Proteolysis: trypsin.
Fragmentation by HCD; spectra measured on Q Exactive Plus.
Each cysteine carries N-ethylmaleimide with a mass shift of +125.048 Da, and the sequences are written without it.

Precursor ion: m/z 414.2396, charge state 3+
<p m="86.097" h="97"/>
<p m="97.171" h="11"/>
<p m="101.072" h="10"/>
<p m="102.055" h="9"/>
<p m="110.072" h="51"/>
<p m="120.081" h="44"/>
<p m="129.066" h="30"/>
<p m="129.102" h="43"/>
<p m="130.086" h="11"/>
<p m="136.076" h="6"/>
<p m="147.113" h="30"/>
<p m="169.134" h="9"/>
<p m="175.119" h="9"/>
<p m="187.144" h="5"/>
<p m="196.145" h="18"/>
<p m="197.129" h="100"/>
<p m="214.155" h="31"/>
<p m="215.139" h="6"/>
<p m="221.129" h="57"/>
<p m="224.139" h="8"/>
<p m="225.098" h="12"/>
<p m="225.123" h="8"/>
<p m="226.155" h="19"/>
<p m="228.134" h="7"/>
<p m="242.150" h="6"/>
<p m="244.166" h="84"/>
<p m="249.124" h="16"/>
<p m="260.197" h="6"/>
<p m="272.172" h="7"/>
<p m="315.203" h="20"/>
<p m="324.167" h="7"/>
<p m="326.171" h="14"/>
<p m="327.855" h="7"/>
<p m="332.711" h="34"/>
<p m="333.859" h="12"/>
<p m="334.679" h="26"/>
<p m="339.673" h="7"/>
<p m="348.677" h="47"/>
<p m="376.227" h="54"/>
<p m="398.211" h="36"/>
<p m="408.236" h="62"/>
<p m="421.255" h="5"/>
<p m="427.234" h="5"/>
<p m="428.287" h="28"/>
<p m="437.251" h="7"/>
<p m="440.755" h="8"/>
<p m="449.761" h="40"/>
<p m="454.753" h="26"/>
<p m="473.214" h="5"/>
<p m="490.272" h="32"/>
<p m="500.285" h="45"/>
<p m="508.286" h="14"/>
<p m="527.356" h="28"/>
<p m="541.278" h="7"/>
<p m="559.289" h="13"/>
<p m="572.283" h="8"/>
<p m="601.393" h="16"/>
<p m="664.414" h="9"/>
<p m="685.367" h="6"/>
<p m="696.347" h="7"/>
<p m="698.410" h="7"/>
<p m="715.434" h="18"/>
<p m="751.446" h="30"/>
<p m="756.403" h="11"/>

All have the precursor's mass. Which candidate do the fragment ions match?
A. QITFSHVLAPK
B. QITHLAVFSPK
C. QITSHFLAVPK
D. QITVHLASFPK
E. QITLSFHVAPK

It is A, QITFSHVLAPK. How many b and y ions does each candidate match? 12 for A, 5 for B, 6 for C, 5 for D and 7 for E.

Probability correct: 0.99
Annotation: 86.10 = immonium L/I | 101.07 = a1 | 110.07 = immonium H | 120.08 = immonium F | 129.10 = y1-H2O | 130.09 = y1-NH3 | 147.11 = y1 | 187.14 = internal IT-CO | 197.13 = internal IT-H2O | 214.16 = a2 | 215.14 = internal IT | 221.13 = internal TF-CO | 224.14 = b2-H2O | 225.10 = internal SH | 225.12 = b2-NH3 | 226.16 = y2-H2O | 242.15 = b2 | 244.17 = y2 | 249.12 = internal TF | 315.20 = y3 | 324.17 = internal SHV | 326.17 = b3-NH3 | 332.71 = y6^2 | 333.86 = y9^3 | 348.68 = b6-H2O^2 | 376.23 = y7^2 | 398.21 = b7-H2O^2 | 408.24 = p-H2O^3 | 421.26 = internal HVLA | 428.29 = y4 | 437.25 = internal SHVL | 440.76 = y8-H2O^2 | 449.76 = y8^2 | 454.75 = b8-H2O^2 | 473.21 = internal TFSH | 500.29 = y9^2 | 527.36 = y5 | 559.29 = b5-H2O | 664.41 = y6 | 696.35 = b6-H2O | 751.45 = y7